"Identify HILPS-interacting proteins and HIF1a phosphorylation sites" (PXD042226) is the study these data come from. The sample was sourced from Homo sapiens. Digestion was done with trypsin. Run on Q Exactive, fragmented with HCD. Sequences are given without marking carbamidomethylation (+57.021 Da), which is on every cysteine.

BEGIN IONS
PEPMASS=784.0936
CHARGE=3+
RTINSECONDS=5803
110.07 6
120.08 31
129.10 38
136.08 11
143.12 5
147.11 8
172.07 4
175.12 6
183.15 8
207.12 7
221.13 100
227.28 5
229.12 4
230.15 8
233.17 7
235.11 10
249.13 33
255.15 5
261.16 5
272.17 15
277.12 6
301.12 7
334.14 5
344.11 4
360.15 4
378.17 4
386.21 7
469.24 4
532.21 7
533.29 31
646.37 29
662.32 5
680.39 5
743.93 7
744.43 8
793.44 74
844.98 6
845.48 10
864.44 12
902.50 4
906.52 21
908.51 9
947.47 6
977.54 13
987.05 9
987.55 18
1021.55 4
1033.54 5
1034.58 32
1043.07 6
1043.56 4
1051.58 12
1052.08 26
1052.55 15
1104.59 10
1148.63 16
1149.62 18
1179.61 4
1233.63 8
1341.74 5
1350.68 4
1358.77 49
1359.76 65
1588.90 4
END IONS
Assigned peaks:
175.12  y(1)
272.17  y(2)
386.21  y(3)
533.29  y(4)
646.37  y(5)
793.44  y(6)
906.52  y(7)
977.54  y(8)
1034.58  y(9)
1148.63  y(10)
1358.77  y(12)
743.93  y(13)++
844.98  y(15)++
987.05  y(18)++
1051.58  y(19)++
249.13  b(2)
378.17  b(3)
662.32  b(6)
255.15  y(2)-NH3
1341.74  y(12)-NH3
1043.07  y(19)-NH3++
360.15  b(3)-H2O
532.21  b(5)-NH3
221.13  a(2)
172.07  internal-GN
230.15  internal-TK
233.17  internal-IF-CO
261.16  internal-IF
277.12  internal-FE
301.12  internal-EGN
334.14  internal-FEG
120.08  immonium F
845.48  y(15)++ isotope
987.55  y(18)++ isotope
1052.08  y(19)++ isotope
Proposed peptides:
#1 TFEGNLTTKPINGAIFIFNPR | 0.99
Modified residues: none; Molecular formula: C109H168N28O30; Calculated mass: 2349.2481 Da; Intensity explained: 68%; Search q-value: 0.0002; Protein match: Pre-mRNA-processing-splicing factor 8 (PRPF8, Q6P2Q9); Residues: 1793-1813; Order taken from the database: T1-F2, G4-L6, P10-I11